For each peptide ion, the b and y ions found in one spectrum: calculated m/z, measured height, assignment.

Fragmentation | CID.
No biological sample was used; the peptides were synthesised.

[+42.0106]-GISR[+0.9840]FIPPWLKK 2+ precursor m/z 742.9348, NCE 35
• 275.208 Th, 2 (y2)
• 300.155 Th, 8 (b3)
• 388.292 Th, 3 (y3)
• 441.284 Th, 1 (y7 2+)
• 457.241 Th, 15 (b4)
• 514.818 Th, 4 (y8 2+)
• 574.371 Th, 1 (y4)
• 604.309 Th, 28 (b5)
• 605.835 Th, 5 (b10 2+)
• 636.877 Th, 6 (y10 2+)
• 671.424 Th, 4 (y5)
• 693.419 Th, 3 (y11 2+)
• 717.393 Th, 6 (b6)
• 768.477 Th, 100 (y6)
• 881.561 Th, 14 (y7)
• 1028.629 Th, 30 (y8)

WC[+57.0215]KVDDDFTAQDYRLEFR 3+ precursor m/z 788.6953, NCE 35
• 322.187 Th, 16 (y2)
• 347.117 Th, 11 (b2)
• 442.243 Th, 22 (y6 2+)
• 475.212 Th, 2 (b3)
• 564.314 Th, 2 (y4)
• 574.281 Th, 7 (b4)
• 599.304 Th, 1 (y9 2+)
• 649.828 Th, 1 (y10 2+)
• 689.308 Th, 4 (b5)
• 720.415 Th, 3 (y5)
• 723.362 Th, 15 (y11 2+)
• 780.876 Th, 23 (y12 2+)
• 804.334 Th, 3 (b6)
• 838.389 Th, 22 (y13 2+)
• 883.478 Th, 5 (y6)
• 895.903 Th, 59 (y14 2+)
• 900.886 Th, 2 (b14 2+)
• 919.361 Th, 4 (b7)
• 945.437 Th, 93 (y15 2+)
• 1009.484 Th, 100 (y16 2+)
• 1021.949 Th, 29 (b16 2+)
• 1089.500 Th, 9 (y17 2+)
• 1095.484 Th, 4 (b17 2+)
• 1481.600 Th, 4 (b12)

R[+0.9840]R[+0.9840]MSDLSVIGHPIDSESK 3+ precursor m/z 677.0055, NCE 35
• 234.145 Th, 5 (y2)
• 315.178 Th, 1 (b2)
• 388.195 Th, 1 (y7 2+)
• 446.218 Th, 1 (b3)
• 450.219 Th, 8 (y4)
• 456.725 Th, 3 (y8 2+)
• 485.235 Th, 9 (y9 2+)
• 541.777 Th, 7 (y10 2+)
• 565.246 Th, 1 (y5)
• 591.312 Th, 5 (y11 2+)
• 627.817 Th, 2 (b11 2+)
• 634.828 Th, 9 (y12 2+)
• 648.277 Th, 2 (b5)
• 691.370 Th, 14 (y13 2+)
• 748.883 Th, 16 (y14 2+)
• 775.383 Th, 13 (y7)
• 790.398 Th, 5 (b14 2+)
• 792.399 Th, 49 (y15 2+)
• 848.393 Th, 2 (b7)
• 857.919 Th, 100 (y16 2+)
• 898.436 Th, 8 (b16 2+)
• 912.442 Th, 4 (y8)
• 936.462 Th, 5 (y17 2+)
• 941.952 Th, 3 (b17 2+)
• 969.464 Th, 6 (y9)
• 1082.548 Th, 2 (y10)

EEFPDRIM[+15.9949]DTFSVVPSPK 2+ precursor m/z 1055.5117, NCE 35
• 331.198 Th, 4 (y3)
• 406.161 Th, 2 (b3)
• 428.250 Th, 68 (y4)
• 527.319 Th, 51 (y5)
• 538.785 Th, 4 (y10 2+)
• 612.302 Th, 1 (y11 2+)
• 618.241 Th, 1 (b5)
• 625.772 Th, 2 (b10 2+)
• 626.387 Th, 5 (y6)
• 668.844 Th, 3 (y12 2+)
• 713.419 Th, 18 (y7)
• 774.342 Th, 3 (b6)
• 792.356 Th, 2 (b13 2+)
• 804.409 Th, 3 (y14 2+)
• 841.890 Th, 2 (b14 2+)
• 852.935 Th, 100 (y15 2+)
• 860.488 Th, 6 (y8)
• 890.417 Th, 4 (b15 2+)
• 926.469 Th, 40 (y16 2+)
• 933.933 Th, 3 (b16 2+)
• 961.535 Th, 15 (y9)
• 982.459 Th, 3 (b17 2+)
• 990.990 Th, 4 (y17 2+)
• 1034.461 Th, 67 (b8)
• 1076.562 Th, 3 (y10)
• 1149.488 Th, 2 (b9)
• 1223.598 Th, 13 (y11)
• 1250.536 Th, 2 (b10)
• 1336.682 Th, 8 (y12)
• 1397.604 Th, 5 (b11)
• 1484.636 Th, 15 (b12)
• 1492.783 Th, 1 (y13)
• 1583.705 Th, 8 (b13)
• 1607.810 Th, 3 (y14)
• 1682.773 Th, 31 (b14)
• 1704.863 Th, 4 (y15)
• 1866.858 Th, 3 (b16)